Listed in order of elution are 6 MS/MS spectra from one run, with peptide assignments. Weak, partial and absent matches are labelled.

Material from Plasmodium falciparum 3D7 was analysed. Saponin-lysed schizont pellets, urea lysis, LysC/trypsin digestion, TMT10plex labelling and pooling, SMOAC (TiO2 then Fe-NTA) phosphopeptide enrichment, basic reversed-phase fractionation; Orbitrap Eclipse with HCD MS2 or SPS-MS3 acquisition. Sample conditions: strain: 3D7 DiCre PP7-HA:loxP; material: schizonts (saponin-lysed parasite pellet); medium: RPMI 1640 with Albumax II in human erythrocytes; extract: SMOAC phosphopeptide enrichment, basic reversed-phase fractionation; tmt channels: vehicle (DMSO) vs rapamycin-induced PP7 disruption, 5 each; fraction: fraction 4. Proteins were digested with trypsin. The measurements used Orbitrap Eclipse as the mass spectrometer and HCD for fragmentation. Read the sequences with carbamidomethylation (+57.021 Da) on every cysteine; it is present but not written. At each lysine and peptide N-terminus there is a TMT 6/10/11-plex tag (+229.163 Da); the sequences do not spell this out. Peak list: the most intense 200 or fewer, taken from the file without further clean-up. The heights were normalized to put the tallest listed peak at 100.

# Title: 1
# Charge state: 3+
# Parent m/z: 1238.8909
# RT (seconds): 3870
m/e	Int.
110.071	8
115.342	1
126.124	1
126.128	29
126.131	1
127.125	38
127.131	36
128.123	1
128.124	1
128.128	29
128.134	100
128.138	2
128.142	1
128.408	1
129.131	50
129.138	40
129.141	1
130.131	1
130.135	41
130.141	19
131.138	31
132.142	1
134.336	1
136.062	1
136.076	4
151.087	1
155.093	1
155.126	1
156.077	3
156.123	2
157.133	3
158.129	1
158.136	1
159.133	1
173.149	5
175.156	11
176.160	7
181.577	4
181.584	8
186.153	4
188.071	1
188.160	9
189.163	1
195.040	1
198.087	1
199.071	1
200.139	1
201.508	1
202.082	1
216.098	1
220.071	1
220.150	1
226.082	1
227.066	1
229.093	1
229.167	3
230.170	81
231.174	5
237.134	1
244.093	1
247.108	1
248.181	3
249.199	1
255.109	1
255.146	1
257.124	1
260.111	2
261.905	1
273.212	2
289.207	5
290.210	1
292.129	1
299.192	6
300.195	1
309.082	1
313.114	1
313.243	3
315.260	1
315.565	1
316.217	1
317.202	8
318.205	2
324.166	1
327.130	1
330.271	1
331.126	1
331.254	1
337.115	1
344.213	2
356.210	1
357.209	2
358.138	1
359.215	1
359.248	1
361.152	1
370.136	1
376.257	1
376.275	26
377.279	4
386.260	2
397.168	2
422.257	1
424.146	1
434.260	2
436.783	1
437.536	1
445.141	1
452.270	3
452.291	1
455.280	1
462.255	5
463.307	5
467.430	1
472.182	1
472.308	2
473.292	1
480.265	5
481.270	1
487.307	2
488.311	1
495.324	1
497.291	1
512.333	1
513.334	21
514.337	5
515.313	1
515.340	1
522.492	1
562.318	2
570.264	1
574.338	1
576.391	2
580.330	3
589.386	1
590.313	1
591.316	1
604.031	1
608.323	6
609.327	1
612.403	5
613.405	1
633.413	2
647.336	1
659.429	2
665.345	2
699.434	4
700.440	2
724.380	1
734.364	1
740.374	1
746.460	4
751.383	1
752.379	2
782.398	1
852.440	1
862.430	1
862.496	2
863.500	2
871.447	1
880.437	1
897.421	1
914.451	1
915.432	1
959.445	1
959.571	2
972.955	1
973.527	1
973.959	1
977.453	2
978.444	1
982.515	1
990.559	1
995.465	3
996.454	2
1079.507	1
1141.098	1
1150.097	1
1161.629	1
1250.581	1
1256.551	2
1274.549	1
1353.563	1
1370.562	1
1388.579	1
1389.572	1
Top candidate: SYQGSQDYDDKESVNS[Phospho]S[Phospho]SQQYSVHK at M+1
Estimated confidence: 20%
Alternative assignments: SYQGSQDYDDKESVNSS[Phospho]S[Phospho]QQYSVHK at M+1 15%; SYQGSQDYDDKES[Phospho]VNSS[Phospho]SQQYSVHK at M+1 15%; SYQGSQDYDDKESVNS[Phospho]SS[Phospho]QQYSVHK at M+1 15%
Same sequence; the site is what is uncertain.
Ions assigned under the best match: Imm-H at 110.071, reporter at 126.124, reporter at 126.128, reporter at 126.131, reporter at 127.125, reporter at 127.131, reporter at 128.123, reporter at 128.124, reporter at 128.128, reporter at 128.134, reporter at 128.138, reporter at 128.142, reporter at 129.131, reporter at 129.138, reporter at 129.141, reporter at 130.131, reporter at 130.135, reporter at 130.141, reporter at 131.138, reporter isotope at 132.142, Imm-Y at 136.076, intact tag at 230.170, intact tag isotope at 231.174, a1 at 289.207, a1 isotope at 290.210, int. SQD-H2O at 313.114, b1 at 317.202, b1 isotope at 318.205, int. SVH at 324.166, int. SQD at 331.126, y1-NH3 at 359.248, y1 at 376.275, y1 isotope at 377.279, a2 at 452.270, b2-H2O at 462.255, b2 at 480.265, b2 isotope at 481.270, y2-H2O at 495.324, y2 at 513.334, y2 isotope at 514.337, y2 2nd isotope at 515.340, int. KES at 574.338, a3 at 580.330, b3-H2O at 590.313, b3-H2O isotope at 591.316, b3 at 608.323, b3 isotope at 609.327, y3 at 612.403, y3 isotope at 613.405, b4-H2O at 647.336, b4 at 665.345, y4 at 699.434, y4 isotope at 700.440, a5 at 724.380, b5-H2O at 734.364, int. YDDK at 751.383, b5 at 752.379, a6 at 852.440, b6-H2O at 862.430, y5 at 862.496, y5 isotope at 863.500, b6 at 880.437, b13-NH3++ at 972.955, y6-NH3 at 973.527, b7-H2O at 977.453, b7-NH3 at 978.444, y6 at 990.559, b7 at 995.465, b15-NH3++ at 1079.507, b19-H2O++ at 1353.563, b10-H2O at 1370.562, b10 at 1388.579, b10 isotope at 1389.572

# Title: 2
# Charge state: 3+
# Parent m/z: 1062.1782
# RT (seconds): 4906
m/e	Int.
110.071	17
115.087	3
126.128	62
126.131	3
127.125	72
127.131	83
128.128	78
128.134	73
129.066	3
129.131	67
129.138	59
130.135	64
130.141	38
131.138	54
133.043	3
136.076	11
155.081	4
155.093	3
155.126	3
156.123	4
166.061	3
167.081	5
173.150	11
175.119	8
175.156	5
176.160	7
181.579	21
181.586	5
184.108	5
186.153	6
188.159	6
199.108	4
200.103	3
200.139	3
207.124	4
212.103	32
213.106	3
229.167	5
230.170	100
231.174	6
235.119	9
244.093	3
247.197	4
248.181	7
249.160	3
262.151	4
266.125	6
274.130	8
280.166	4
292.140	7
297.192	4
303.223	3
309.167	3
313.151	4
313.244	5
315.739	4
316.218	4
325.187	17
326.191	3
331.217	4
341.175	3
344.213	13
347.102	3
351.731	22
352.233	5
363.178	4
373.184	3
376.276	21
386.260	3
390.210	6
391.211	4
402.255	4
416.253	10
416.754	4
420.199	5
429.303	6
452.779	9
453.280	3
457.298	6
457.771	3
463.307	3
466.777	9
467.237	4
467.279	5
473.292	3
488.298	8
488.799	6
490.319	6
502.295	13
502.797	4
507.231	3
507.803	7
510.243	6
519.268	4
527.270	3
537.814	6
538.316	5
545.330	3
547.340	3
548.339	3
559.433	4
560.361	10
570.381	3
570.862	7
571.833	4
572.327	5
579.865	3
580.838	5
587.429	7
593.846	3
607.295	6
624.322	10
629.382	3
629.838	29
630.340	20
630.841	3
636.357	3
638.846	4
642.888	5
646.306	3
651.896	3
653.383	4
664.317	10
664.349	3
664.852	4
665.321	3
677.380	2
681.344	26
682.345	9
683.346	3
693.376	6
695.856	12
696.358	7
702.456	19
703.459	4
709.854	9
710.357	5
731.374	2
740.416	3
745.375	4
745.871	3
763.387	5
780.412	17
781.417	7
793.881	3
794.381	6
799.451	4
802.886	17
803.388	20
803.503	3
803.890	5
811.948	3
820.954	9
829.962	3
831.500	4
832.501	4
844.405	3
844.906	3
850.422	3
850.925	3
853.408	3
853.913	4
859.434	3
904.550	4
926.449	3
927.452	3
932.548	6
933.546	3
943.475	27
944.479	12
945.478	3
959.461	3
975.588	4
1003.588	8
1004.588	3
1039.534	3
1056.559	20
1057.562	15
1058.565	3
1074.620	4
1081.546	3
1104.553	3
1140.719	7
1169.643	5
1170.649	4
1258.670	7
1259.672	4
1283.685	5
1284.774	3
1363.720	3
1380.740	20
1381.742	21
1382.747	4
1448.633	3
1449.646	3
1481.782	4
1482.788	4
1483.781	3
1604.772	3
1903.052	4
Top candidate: KDETAAS[Phospho]DCADTPNILYVGPHQSR at M+1
Estimated confidence: 99%
Ions assigned: Imm-H at 110.071, reporter at 126.128, reporter at 126.131, reporter at 127.125, reporter at 127.131, reporter at 128.128, reporter at 128.134, reporter at 129.131, reporter at 129.138, reporter at 130.135, reporter at 130.141, reporter at 131.138, Imm-C(cam) at 133.043, Imm-Y at 136.076, int. GP at 155.081, y1 at 175.119, int. PN-CO at 184.108, int. TP at 199.108, int. PH-CO at 207.124, int. PN at 212.103, int. PN isotope at 213.106, intact tag at 230.170, intact tag isotope at 231.174, int. PH at 235.119, y2 at 262.151, int. HQ at 266.125, int. GPH at 292.140, int. TPN at 313.151, int. PNI at 325.187, int. PNI isotope at 326.191, y6++ at 341.175, int. DCA at 347.102, b2++ at 351.731, b2++ isotope at 352.233, int. PHQ at 363.178, y3-NH3 at 373.184, y3 at 390.210, int. VGPH at 391.211, b3++ at 416.253, b3++ isotope at 416.754, int. GPHQ at 420.199, b4-H2O++ at 457.771, b4++ at 466.777, b4++ isotope at 467.279, b5++ at 502.295, b5++ isotope at 502.797, y4-NH3 at 510.243, y4 at 527.270, b6++ at 537.814, b6++ isotope at 538.316, a1 at 559.433, b7-H3PO4++ at 572.327, b1 at 587.429, y5-NH3 at 607.295, y5 at 624.322, b8-H3PO4++ at 629.838, b8-H3PO4++ isotope at 630.340, b8-H3PO4++ 2nd isotope at 630.841, y6-NH3 at 664.317, y6-NH3 isotope at 665.321, y6 at 681.344, y6 isotope at 682.345, y6 2nd isotope at 683.346, b2 at 702.456, b2 isotope at 703.459, b9-H3PO4++ at 709.854, b9-H3PO4++ isotope at 710.357, b10-H3PO4++ at 745.375, b10-H3PO4++ isotope at 745.871, y7-NH3 at 763.387, y7 at 780.412, y7 isotope at 781.417, b11-H3PO4++ at 802.886, b11-H3PO4++ isotope at 803.388, a3 at 803.503, b11-H3PO4++ 2nd isotope at 803.890, b3 at 831.500, b3 isotope at 832.501, b12-H3PO4++ at 853.408, b12-H3PO4++ isotope at 853.913, a4 at 904.550, y8-NH3 at 926.449, y8-NH3 isotope at 927.452, b4 at 932.548, b4 isotope at 933.546, y8 at 943.475, y8 isotope at 944.479, y8 2nd isotope at 945.478, a5 at 975.588, b5 at 1003.588, b5 isotope at 1004.588, y9-NH3 at 1039.534, y9 at 1056.559, y9 isotope at 1057.562, y9 2nd isotope at 1058.565, b6 at 1074.620, y10 at 1169.643, y10 isotope at 1170.649, b8-H3PO4 at 1258.670, b8-H3PO4 isotope at 1259.672, y11 at 1283.685, y12-NH3 at 1363.720, y12 at 1380.740, y12 isotope at 1381.742, y12 2nd isotope at 1382.747, y13 at 1481.782, y13 isotope at 1482.788, y13 2nd isotope at 1483.781, b11-H3PO4 at 1604.772

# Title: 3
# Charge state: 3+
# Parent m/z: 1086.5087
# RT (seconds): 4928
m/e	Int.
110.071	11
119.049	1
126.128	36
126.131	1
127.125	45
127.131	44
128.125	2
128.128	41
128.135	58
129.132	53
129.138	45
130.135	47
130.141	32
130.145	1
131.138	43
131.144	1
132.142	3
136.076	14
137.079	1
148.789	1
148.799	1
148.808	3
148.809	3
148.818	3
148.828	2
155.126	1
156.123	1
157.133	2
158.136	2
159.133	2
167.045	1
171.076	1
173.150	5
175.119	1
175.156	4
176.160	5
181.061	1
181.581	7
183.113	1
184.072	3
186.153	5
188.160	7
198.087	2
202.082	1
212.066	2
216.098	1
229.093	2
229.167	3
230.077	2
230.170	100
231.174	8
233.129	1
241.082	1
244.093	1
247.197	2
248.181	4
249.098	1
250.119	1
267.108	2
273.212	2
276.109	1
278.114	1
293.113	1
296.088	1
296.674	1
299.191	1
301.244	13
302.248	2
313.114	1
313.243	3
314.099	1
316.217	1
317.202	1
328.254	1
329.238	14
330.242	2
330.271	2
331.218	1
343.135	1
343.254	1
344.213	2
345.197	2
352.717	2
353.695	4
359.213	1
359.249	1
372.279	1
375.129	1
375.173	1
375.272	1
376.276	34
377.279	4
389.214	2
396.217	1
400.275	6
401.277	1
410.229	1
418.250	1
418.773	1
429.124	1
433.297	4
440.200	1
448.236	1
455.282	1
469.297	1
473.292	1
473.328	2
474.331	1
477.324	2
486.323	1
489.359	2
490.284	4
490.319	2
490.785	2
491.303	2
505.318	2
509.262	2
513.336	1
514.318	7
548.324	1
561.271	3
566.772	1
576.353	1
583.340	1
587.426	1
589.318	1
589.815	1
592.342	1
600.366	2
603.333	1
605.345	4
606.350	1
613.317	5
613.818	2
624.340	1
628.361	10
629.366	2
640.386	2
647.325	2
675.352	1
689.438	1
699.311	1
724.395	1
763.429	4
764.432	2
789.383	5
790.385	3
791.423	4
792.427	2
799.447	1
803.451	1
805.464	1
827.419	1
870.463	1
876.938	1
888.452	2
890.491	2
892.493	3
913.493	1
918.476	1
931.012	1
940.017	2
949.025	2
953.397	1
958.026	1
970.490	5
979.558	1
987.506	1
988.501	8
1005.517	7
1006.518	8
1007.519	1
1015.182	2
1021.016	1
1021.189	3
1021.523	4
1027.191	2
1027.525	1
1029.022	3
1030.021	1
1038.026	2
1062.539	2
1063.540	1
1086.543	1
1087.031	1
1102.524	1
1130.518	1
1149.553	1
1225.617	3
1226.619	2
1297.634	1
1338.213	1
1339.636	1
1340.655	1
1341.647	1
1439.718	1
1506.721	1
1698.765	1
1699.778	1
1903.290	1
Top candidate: VANNYVDGYNVGRIS[Phospho]S[Phospho]HESSINDK at M+1
Estimated confidence: 80%
Ions assigned: Imm-H at 110.071, reporter at 126.128, reporter at 126.131, reporter at 127.125, reporter at 127.131, reporter at 128.125, reporter at 128.128, reporter at 128.135, reporter at 129.132, reporter at 129.138, reporter at 130.135, reporter at 130.141, reporter at 130.145, reporter at 131.138, reporter at 131.144, reporter isotope at 132.142, Imm-Y at 136.076, Imm-Y isotope at 137.079, intact tag at 230.170, intact tag isotope at 231.174, a1 at 301.244, a1 isotope at 302.248, b1 at 329.238, b1 isotope at 330.242, y1-NH3 at 359.249, a2 at 372.279, y1 at 376.276, y1 isotope at 377.279, b2 at 400.275, b2 isotope at 401.277, y2-H2O at 473.292, a3 at 486.323, y2 at 491.303, b3 at 514.318, a4 at 600.366, y3 at 605.345, y3 isotope at 606.350, b4 at 628.361, b4 isotope at 629.366, a5 at 763.429, a5 isotope at 764.432, b5 at 791.423, b5 isotope at 792.427, y5 at 805.464, b6 at 890.491, y6 at 892.493, b7-H2O at 987.506, b7-NH3 at 988.501, b7 at 1005.517, b7 isotope at 1006.518, b7 2nd isotope at 1007.519, b8 at 1062.539, b8 isotope at 1063.540, b10 at 1339.636

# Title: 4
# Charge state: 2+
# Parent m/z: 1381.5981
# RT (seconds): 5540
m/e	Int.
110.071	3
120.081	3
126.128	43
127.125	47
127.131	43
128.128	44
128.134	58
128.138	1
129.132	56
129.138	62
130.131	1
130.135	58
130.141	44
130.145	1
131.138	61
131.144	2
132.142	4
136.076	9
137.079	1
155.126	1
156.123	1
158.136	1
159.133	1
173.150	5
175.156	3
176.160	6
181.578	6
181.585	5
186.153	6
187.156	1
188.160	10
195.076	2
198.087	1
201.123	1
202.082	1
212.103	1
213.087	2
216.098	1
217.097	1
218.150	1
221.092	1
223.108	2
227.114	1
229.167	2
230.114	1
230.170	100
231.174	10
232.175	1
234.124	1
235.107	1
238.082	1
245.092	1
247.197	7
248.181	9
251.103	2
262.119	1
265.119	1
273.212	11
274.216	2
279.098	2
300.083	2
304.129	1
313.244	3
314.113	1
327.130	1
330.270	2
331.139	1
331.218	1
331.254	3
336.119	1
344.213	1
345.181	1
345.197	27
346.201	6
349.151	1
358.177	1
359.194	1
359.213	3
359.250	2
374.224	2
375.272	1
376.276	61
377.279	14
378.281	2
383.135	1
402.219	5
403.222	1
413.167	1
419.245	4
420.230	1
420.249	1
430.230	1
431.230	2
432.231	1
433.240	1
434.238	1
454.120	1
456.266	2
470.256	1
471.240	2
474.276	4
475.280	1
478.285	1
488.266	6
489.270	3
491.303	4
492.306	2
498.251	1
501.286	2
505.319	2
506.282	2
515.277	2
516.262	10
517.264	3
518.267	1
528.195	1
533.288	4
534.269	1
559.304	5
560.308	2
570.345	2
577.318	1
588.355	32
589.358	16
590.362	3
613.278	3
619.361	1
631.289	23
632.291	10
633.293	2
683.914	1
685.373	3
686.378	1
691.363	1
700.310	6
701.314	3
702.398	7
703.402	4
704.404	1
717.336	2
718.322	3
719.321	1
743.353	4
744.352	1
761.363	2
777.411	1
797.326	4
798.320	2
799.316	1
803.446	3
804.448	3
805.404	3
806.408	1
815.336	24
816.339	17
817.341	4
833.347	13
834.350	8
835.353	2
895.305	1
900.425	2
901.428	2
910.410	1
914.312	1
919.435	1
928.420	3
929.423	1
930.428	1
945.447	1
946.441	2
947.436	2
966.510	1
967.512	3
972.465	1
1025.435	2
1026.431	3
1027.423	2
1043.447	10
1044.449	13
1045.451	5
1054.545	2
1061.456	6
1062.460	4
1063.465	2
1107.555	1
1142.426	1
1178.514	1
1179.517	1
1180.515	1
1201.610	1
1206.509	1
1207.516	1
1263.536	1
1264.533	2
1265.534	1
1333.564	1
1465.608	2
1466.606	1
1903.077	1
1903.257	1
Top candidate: N[Deamidated]GNDSDIDY[Phospho]GSNFSYTNPDK
Estimated confidence: 90%
Ions assigned: Imm-F at 120.081, reporter at 126.128, reporter at 127.125, reporter at 127.131, reporter at 128.128, reporter at 128.134, reporter at 128.138, reporter at 129.132, reporter at 129.138, reporter at 130.131, reporter at 130.135, reporter at 130.141, reporter at 130.145, reporter at 131.138, reporter at 131.144, reporter isotope at 132.142, Imm-Y at 136.076, Imm-Y isotope at 137.079, int. TN-H2O at 198.087, int. SN at 202.082, int. NP at 212.103, int. PD at 213.087, int. TN at 216.098, int. FS-H2O at 217.097, int. SY-CO at 223.108, intact tag at 230.170, intact tag isotope at 231.174, intact tag 2nd isotope at 232.175, int. NF-CO at 234.124, int. FS at 235.107, int. SY at 251.103, int. NF at 262.119, int. YT at 265.119, int. NPD at 327.130, int. SNF-H2O at 331.139, b1 at 345.197, b1 isotope at 346.201, int. SNF at 349.151, y1-NH3 at 359.250, a2 at 374.224, y1 at 376.276, y1 isotope at 377.279, y1 2nd isotope at 378.281, b2 at 402.219, b2 isotope at 403.222, y2-NH3 at 474.276, y2-NH3 isotope at 475.280, a3 at 488.266, a3 isotope at 489.270, y2 at 491.303, y2 isotope at 492.306, b3-H2O at 498.251, b3 at 516.262, b3 isotope at 517.264, b3 2nd isotope at 518.267, y3-H2O at 570.345, y3 at 588.355, y3 isotope at 589.358, y3 2nd isotope at 590.362, b4-H2O at 613.278, b4 at 631.289, b4 isotope at 632.291, b4 2nd isotope at 633.293, y4-NH3 at 685.373, y4-NH3 isotope at 686.378, b5-H2O at 700.310, b5-H2O isotope at 701.314, y4 at 702.398, y4 isotope at 703.402, y4 2nd isotope at 704.404, b5 at 718.322, b5 isotope at 719.321, y5 at 803.446, y5 isotope at 804.448, b6-H2O at 815.336, b6-H2O isotope at 816.339, b6-H2O 2nd isotope at 817.341, b6 at 833.347, b6 isotope at 834.350, b6 2nd isotope at 835.353, b7-H2O at 928.420, b7-H2O isotope at 929.423, b7-H2O 2nd isotope at 930.428, y6 at 966.510, b8-H2O at 1043.447, b8-H2O isotope at 1044.449, b8-H2O 2nd isotope at 1045.451, b8 at 1061.456, b8 isotope at 1062.460, b8 2nd isotope at 1063.465

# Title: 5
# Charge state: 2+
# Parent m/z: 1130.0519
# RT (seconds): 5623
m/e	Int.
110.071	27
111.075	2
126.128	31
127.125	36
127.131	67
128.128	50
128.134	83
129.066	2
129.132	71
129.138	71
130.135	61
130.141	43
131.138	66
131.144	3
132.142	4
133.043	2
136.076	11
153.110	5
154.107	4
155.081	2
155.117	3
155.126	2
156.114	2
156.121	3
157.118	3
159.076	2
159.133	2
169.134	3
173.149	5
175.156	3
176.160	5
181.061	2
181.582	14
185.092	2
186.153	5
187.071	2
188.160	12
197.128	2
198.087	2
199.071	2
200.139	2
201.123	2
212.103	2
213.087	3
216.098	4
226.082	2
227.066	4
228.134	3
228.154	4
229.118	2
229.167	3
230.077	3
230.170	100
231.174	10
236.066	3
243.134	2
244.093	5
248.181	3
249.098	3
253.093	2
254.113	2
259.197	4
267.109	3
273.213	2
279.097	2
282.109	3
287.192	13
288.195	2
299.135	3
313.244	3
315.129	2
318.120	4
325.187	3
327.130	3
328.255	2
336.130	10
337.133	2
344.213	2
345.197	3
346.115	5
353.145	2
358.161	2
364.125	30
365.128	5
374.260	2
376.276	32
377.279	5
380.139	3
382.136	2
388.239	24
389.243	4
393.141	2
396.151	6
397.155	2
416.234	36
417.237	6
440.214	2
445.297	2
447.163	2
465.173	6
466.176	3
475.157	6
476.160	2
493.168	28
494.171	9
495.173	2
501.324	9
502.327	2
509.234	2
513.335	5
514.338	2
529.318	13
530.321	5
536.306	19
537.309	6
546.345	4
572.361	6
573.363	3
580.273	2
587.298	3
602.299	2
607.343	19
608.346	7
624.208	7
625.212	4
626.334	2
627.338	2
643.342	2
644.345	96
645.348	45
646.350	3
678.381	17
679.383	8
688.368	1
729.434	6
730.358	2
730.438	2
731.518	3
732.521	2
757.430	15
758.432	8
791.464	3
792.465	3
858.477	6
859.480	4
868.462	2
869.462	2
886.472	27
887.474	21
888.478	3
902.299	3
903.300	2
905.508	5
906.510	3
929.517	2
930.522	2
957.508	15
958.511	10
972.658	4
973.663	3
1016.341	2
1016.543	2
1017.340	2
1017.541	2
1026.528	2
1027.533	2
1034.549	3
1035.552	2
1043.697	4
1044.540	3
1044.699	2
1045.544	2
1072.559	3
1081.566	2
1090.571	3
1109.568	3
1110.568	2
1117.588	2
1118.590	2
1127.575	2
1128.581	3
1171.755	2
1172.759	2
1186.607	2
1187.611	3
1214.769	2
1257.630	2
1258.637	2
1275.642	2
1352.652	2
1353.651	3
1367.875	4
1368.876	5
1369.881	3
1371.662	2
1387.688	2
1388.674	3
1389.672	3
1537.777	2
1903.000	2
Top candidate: GELDIEAST[Phospho]ENIAACK
Estimated confidence: 90%
Alternative assignments: GELDIEAS[Phospho]TENIAACK 10%
Same sequence; the site is what is uncertain.
Ions assigned under the best match: reporter at 126.128, reporter at 127.125, reporter at 127.131, reporter at 128.128, reporter at 128.134, reporter at 129.132, reporter at 129.138, reporter at 130.135, reporter at 130.141, reporter at 131.138, reporter at 131.144, reporter isotope at 132.142, Imm-C(cam) at 133.043, int. AS at 159.076, int. NI-CO at 200.139, int. LD-CO at 201.123, int. EN-CO at 216.098, int. EN-H2O at 226.082, int. NI at 228.134, int. LD at 229.118, intact tag at 230.170, intact tag isotope at 231.174, int. EL at 243.134, int. EN at 244.093, a1 at 259.197, b1 at 287.192, b1 isotope at 288.195, int. ELD at 358.161, y1 at 376.276, y1 isotope at 377.279, a2 at 388.239, a2 isotope at 389.243, b2 at 416.234, b2 isotope at 417.237, a3 at 501.324, a3 isotope at 502.327, b3 at 529.318, b3 isotope at 530.321, y2 at 536.306, y2 isotope at 537.309, y3 at 607.343, y3 isotope at 608.346, b4-H2O at 626.334, b4 at 644.345, b4 isotope at 645.348, b4 2nd isotope at 646.350, y4 at 678.381, y4 isotope at 679.383, a5 at 729.434, a5 isotope at 730.438, b5 at 757.430, b5 isotope at 758.432, y5 at 791.464, y5 isotope at 792.465, a6 at 858.477, a6 isotope at 859.480, b6-H2O at 868.462, b6-H2O isotope at 869.462, b6 at 886.472, b6 isotope at 887.474, b6 2nd isotope at 888.478, y6 at 905.508, y6 isotope at 906.510, a7 at 929.517, a7 isotope at 930.522, b7 at 957.508, b7 isotope at 958.511, y7-H2O at 1016.543, y7-H2O isotope at 1017.541, b8-H2O at 1026.528, b8-H2O isotope at 1027.533, y7 at 1034.549, y7 isotope at 1035.552, b8 at 1044.540, b8 isotope at 1045.544, y8-H3PO4 at 1117.588, y8-H3PO4 isotope at 1118.590, b9-H3PO4 at 1127.575

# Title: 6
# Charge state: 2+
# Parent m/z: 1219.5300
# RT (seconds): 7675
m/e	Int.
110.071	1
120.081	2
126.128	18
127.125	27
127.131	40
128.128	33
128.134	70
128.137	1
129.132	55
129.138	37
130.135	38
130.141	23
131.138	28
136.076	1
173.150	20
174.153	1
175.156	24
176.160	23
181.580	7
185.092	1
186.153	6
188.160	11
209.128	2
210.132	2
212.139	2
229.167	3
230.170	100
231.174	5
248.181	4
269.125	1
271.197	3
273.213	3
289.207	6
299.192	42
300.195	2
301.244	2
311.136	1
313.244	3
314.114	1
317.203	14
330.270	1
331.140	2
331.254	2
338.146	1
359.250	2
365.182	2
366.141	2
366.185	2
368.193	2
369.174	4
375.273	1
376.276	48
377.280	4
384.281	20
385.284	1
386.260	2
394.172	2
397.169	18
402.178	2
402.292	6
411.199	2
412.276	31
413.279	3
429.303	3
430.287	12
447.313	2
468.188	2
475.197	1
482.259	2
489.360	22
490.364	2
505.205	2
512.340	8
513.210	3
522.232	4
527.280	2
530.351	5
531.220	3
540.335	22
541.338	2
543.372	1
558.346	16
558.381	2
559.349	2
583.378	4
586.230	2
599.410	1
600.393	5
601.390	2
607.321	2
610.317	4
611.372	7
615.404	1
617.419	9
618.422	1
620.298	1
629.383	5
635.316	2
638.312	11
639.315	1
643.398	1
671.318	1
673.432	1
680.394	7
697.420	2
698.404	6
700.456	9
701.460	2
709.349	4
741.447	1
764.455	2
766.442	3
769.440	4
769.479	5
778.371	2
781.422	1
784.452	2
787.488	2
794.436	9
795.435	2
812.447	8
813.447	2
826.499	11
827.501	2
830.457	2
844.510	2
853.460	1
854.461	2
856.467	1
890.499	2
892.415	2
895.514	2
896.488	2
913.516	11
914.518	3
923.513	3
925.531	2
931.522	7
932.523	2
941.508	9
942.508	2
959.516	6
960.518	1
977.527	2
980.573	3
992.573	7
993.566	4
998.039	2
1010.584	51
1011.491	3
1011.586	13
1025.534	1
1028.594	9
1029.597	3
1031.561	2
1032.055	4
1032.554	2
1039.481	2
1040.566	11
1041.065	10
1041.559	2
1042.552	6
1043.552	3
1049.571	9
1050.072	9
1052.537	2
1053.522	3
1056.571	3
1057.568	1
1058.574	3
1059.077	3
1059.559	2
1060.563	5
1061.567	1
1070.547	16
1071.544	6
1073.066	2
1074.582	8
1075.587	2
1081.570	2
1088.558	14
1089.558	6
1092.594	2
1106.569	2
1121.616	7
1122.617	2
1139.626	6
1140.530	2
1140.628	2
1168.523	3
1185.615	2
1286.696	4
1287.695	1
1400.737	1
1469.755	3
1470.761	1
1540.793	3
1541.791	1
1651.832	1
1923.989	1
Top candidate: S[Phospho]IQASNFEPS[Phospho]GS[Phospho]M[Oxidation]QLK
Estimated confidence: 85%
Alternative assignments: S[Phospho]IQAS[Phospho]NFEPSGS[Phospho]M[Oxidation]QLK 5%
Same sequence; the site is what is uncertain.
Ions assigned under the best match: Imm-F at 120.081, reporter at 126.128, reporter at 127.125, reporter at 127.131, reporter at 128.128, reporter at 128.134, reporter at 128.137, reporter at 129.132, reporter at 129.138, reporter at 130.135, reporter at 130.141, reporter at 131.138, intact tag at 230.170, intact tag isotope at 231.174, y1-NH3 at 359.250, a1 at 369.174, y1 at 376.276, y1 isotope at 377.280, b1 at 397.169, b2-H3PO4 at 412.276, b2-H3PO4 isotope at 413.279, a2 at 482.259, y2 at 489.360, y2 isotope at 490.364, b3-H3PO4 at 540.335, b3-H3PO4 isotope at 541.338, y3-H2O at 599.410, y3-NH3 at 600.393, a3 at 610.317, b4-H3PO4 at 611.372, y3 at 617.419, y3 isotope at 618.422, b3-H2O at 620.298, b3 at 638.312, b3 isotope at 639.315, b5-H3PO4 at 698.404, y4-CH4SO at 700.456, y4-CH4SO isotope at 701.460, b4 at 709.349, y4 at 764.455, b5-H2O at 778.371, b6-H3PO4 at 812.447, b6-H3PO4 isotope at 813.447, y6-H3PO4 at 890.499, b6-H2O at 892.415, b7-H3PO4 at 959.516, b7-H3PO4 isotope at 960.518, b7-H2O at 1039.481, b8-H3PO4 at 1088.558, b8-H3PO4 isotope at 1089.558, b8-H2O at 1168.523, b9-H3PO4 at 1185.615